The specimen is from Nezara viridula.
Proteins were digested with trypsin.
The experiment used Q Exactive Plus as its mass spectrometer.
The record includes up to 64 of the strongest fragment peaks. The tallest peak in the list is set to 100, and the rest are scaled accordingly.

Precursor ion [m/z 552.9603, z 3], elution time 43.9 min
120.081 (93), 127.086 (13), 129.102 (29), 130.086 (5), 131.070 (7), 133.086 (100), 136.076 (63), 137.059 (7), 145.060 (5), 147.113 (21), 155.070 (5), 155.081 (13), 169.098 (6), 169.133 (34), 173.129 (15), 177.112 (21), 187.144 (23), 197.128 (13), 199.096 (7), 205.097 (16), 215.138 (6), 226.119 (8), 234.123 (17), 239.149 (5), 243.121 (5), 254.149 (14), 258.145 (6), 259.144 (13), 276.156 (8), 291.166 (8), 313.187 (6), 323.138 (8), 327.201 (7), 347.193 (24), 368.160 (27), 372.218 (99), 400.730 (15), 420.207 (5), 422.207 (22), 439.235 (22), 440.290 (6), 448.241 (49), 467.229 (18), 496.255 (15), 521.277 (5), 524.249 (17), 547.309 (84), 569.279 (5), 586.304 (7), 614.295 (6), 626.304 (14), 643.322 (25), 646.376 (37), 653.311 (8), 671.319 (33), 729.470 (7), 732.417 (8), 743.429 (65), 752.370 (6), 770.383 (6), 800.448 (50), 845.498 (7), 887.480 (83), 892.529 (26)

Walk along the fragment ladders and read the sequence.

The uncharged mass of the precursor at m/z 552.9603 (3+) is 1655.859 Da.

Stepping through the y ions from the C-terminus, beginning from water plus a proton (19.018):
y1 147.113: +128.095 = K
y2 276.156: +129.043 = E
y3 347.193: +71.037 = A
y4 448.241: +101.048 = T
y5 547.309: +99.068 = V
y6 646.376: +99.067 = V
y7 743.429: +97.053 = P
y8 800.448: +57.019 = G
y9 887.480: +87.032 = S
What is left from the last y ion to MH+: 769.39 = an open gap

b ladder, read from the N-terminal end, beginning with a proton (1.007):
b2 205.097: +204.090 = tentatively F + G, order unknown
b3 368.160: +163.063 = Y
b4 467.229: +99.069 = V
b5 614.295: +147.066 = F
b6 671.319: +57.024 = G
b7 770.383: +99.064 = V

These steps get as far as (204.090 Da)YVFGVSGPVVTAEK, leaving the gaps open.

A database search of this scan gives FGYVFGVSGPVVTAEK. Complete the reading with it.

FG accounts for the 204.090 gap (calc. 204.090).
The peptide's calculated mass is 1655.856 Da.

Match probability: 99%
Ions assigned:
372.22,y7²⁺
120.08,imm. F
547.31,y5
887.48,y9
743.43,y7
136.08,imm. Y
800.45,y8
448.24,y4
646.38,y6
169.13,int(PV-CO)
671.32,b6
129.10,y1-H2O
368.16,b3
643.32,a6
347.19,y3
439.24,a4
147.11,y1
467.23,b4
205.10,b2
400.73,y8²⁺
254.15,int(GPV)
197.13,int(PV)
155.08,int(GP)
127.09,int(GP-CO)
276.16,y2
653.31,b6-H2O
586.30,a5
614.30,b5
770.38,b7
752.37,b7-H2O
258.15,y2-H2O
145.06,int(SG)
130.09,y1-NH3